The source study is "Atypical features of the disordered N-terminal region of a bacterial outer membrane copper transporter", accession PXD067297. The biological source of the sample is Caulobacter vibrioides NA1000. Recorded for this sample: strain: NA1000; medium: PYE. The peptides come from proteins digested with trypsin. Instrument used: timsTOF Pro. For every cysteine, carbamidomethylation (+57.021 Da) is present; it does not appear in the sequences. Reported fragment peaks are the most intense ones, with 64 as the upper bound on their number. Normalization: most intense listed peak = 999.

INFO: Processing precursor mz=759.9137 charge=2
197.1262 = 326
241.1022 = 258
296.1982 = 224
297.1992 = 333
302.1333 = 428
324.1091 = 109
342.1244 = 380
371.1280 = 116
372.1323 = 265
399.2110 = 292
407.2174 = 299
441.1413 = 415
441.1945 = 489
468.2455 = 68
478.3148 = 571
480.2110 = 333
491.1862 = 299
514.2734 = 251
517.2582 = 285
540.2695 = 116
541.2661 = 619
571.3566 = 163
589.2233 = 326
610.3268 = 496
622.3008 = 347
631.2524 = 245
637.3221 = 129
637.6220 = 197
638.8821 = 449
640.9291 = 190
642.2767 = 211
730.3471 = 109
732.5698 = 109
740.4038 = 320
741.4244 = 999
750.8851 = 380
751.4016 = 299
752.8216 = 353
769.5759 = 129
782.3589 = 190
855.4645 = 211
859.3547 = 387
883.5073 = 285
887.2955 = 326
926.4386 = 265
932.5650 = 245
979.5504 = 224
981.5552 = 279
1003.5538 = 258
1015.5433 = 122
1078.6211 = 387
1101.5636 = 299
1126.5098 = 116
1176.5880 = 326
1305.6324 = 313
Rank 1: DEPVVPAIPETPVR, 0.90
Formula: C68H111N17O22; Calculated monoisotopic mass: 1517.8090 Da; Error: +2.6 ppm; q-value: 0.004; From protein: NADH-quinone oxidoreductase subunit D (nuoD, A0A0H3C9C5); Residues: 16-29; Neutral mass: 1517.813 Da; Stretches of unproven order: D1-P3, A7-R14
Fragment matches: b3 342.1244, b4 441.1945, b5 540.2695, b6 637.3221, parent-NH3^2+ 751.4016, y9 979.5504, y10 1078.6211